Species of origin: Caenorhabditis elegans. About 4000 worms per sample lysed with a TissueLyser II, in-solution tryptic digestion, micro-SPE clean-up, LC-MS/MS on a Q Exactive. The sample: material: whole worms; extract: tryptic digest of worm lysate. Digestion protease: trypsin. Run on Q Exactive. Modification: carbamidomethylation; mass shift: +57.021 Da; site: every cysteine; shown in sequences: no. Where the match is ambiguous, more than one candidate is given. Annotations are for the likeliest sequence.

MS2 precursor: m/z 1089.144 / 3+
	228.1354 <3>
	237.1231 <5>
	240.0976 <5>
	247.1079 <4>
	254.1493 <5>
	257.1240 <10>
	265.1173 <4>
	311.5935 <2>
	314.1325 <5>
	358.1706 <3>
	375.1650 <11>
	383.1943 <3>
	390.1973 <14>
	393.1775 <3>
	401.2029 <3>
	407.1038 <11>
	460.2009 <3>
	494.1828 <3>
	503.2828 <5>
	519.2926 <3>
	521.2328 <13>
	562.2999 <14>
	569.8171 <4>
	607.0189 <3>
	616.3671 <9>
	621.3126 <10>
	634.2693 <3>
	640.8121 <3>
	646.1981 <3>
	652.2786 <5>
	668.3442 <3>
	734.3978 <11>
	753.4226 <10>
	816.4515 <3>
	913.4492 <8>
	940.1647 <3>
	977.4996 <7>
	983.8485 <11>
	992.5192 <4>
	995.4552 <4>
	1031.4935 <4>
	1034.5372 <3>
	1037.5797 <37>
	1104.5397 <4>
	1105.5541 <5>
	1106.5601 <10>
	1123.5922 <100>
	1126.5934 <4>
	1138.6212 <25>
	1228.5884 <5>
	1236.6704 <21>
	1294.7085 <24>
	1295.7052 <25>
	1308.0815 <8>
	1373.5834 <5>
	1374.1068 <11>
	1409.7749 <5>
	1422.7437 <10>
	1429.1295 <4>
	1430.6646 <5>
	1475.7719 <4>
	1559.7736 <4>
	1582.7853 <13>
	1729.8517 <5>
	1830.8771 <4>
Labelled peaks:
* 390.1973 = y3+ +NEK
* 503.2828 = y4+ +I
* 616.3671 = y5+ +L
* 753.4226 = y6+ +H
* 913.4492 = y7+ +C
* 1123.5922 = y9+ +PL
* 562.2999 = y9++
* 1236.6704 = y10+ +L
* 1422.7437 = y11+ +W
* 1582.7853 = y12+ +C
* 1729.8517 = y13+ +F
* 1830.8771 = y14+ +T
* 1104.5397 = y17++ +FTE
* 265.1173 = b2+ +YT
* 393.1775 = b3+ +Q
* 521.2328 = b4+ +Q
* 652.2786 = b5+ +M
* 1106.5601 = y9-NH3+
* 247.1079 = b2-H2O+
* 375.1650 = b3-H2O+
* 634.2693 = b5-H2O+
* 1373.5834 = b21-NH3++
* 237.1231 = a2+
* 228.1354 = internal IN
* 257.1240 = internal QQ
* 358.1706 = internal TQQ
* 407.1038 = internal MCD
* 460.2009 = internal CWL
* 494.1828 = internal FCW
* 621.3126 = internal PLCHL
* 734.3978 = internal PLCHLI
Interpretation: YTQQMCDMFTETFCWLPLCHLINEK
Certainty: near certain
Alternatives: none
PTMs: only the fixed ones
Chemical formula: C144H213N35O42S5
Calculated mass: 3264.4211 Da
Explained intensity: 57%
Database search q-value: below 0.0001
From protein: Serine/threonine-protein phosphatase 5 (pph-5, Q9NES8)
Location: 322-346
Taxon: Caenorhabditis elegans
Measured neutral mass: 3264.410 Da
Order not shown by the fragments: Y1-T2, C6-M8, F9-E11, P17-L18, N23-K25